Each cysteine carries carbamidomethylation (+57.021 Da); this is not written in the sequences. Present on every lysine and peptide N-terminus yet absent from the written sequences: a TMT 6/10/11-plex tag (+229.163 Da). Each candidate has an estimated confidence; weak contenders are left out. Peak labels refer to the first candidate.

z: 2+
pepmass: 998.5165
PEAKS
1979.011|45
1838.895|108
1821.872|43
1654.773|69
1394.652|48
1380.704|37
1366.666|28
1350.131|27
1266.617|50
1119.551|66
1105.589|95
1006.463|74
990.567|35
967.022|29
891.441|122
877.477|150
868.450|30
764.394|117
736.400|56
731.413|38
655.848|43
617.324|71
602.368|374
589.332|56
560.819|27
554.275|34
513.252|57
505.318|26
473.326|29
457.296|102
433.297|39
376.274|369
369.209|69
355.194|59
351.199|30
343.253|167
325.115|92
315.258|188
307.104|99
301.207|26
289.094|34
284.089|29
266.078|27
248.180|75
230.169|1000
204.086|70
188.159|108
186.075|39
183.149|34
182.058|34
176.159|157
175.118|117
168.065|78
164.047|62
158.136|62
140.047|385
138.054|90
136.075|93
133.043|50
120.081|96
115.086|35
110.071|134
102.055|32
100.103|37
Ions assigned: cleaved tag (230.169), y3 (602.368), y1 (376.274), a1 (315.258), b1 (343.253), b5 (877.477), y5 (891.441), b4 (764.394), b2 (457.296), Imm-F (120.081), b7 (1105.589), y6 (1006.463), b3 (617.324), y7 (1119.551), a4 (736.400), a3 (589.332), Imm-C(cam) (133.043), b9 (1394.652), y4 (731.413), b6 (990.567), Imm-E (102.055), a9 (1366.666), y2 (505.318)
Likeliest peptide: INCFLLDCEPEK
P(correct): 0.99
Competing matches: nothing close
Modified residues: only the fixed ones
Chemical formula: C82[13C]8H144N18[15N]2O26S2
Mass error: -1.3 ppm
Matched intensity: 55%
Bonds covered: 11 of 11
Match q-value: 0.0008
Protein match: Seven cysteines N-terminal domain-containing protein (NEMVEDRAFT_v1g242093, A7S110)
Protein positions: 93-104
Species: Nematostella vectensis
Observed mass: 1995.018 Da
Residues the ladder does not order: none

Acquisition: This sample is of Nematostella vectensis origin. Enzymatic digestion was performed using trypsin. Run on Q Exactive.